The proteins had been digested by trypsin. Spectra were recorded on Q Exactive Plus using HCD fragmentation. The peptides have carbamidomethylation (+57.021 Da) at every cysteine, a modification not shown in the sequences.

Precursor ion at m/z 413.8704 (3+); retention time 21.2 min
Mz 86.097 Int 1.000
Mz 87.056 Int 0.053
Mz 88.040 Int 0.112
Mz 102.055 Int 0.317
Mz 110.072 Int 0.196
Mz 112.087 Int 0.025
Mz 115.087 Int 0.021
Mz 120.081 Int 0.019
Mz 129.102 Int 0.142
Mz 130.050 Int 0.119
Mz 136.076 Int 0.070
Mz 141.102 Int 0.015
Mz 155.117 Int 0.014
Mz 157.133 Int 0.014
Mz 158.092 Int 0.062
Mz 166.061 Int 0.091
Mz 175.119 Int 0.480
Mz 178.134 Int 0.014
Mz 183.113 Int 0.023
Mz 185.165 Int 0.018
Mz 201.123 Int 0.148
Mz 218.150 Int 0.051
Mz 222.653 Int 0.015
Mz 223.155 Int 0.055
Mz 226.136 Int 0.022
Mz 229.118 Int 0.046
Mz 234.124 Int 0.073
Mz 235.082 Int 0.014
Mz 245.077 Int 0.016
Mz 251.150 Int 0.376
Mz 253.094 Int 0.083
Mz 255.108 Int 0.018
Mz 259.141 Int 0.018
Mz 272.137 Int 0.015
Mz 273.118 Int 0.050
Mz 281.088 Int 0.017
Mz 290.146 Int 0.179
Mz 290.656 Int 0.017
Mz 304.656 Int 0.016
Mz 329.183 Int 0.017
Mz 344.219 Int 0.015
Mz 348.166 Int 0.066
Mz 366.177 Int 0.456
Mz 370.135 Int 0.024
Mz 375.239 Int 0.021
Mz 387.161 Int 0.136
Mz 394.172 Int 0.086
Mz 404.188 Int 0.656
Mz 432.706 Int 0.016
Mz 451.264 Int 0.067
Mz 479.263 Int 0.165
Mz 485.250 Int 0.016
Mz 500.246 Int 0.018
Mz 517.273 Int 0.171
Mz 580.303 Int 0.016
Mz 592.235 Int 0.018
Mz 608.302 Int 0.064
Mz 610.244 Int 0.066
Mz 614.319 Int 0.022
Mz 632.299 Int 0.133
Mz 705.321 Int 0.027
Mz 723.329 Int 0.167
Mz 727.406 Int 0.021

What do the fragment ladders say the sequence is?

Precursor neutral mass is 1238.589 Da (m/z 413.8704, charge state 3+).

y ladder, starting at 19.018 for water plus a proton, read from the C-terminus:
y1 175.119: +156.101 = R
y2 290.146: +115.027 = D
y3 404.188: +114.042 = N
y4 517.273: +113.085 = L/I
y5 632.299: +115.026 = D
Delta mass, final y ion to intact peptide (MH+): 607.30 = a gap, left open

b series, N-terminal residue first, counted from a proton (1.007):
b2 251.150: +250.143 = a gap that may be H + L/I (this step gives no order)
b3 366.177: +115.027 = D
b4 479.263: +113.086 = L/I
b5 608.302: +129.039 = E
b6 723.329: +115.027 = D

Combined: [gap 250.143]DLEDLNDR. These steps give only the mass of each gap. L = Leu or Ile.

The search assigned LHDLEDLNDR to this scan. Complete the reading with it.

The gap of 250.143 is LH, calculated 250.143.
The whole peptide comes to 1238.589 Da, against 1238.589 measured.

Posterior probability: 0.99
Annotation:
86.097: imm(L/I)
404.188: y3
175.119: y1
366.177: b3
251.150: b2
102.055: imm(E)
110.072: imm(H)
290.146: y2
517.273: y4
723.329: b6
479.263: b4
201.123: int(DL-CO)
387.161: y3-NH3
632.299: y5
88.040: imm(D)
253.094: int(HD)
451.264: a4
348.166: b3-H2O
608.302: b5
158.092: y1-NH3
223.155: a2
87.056: imm(N)
273.118: y2-NH3
229.118: int(DL)
705.321: b6-H2O
112.087: imm(R-NH3)
500.246: y4-NH3
259.141: y4^2
245.077: int(ED)
304.656: b5^2
272.137: y2-H2O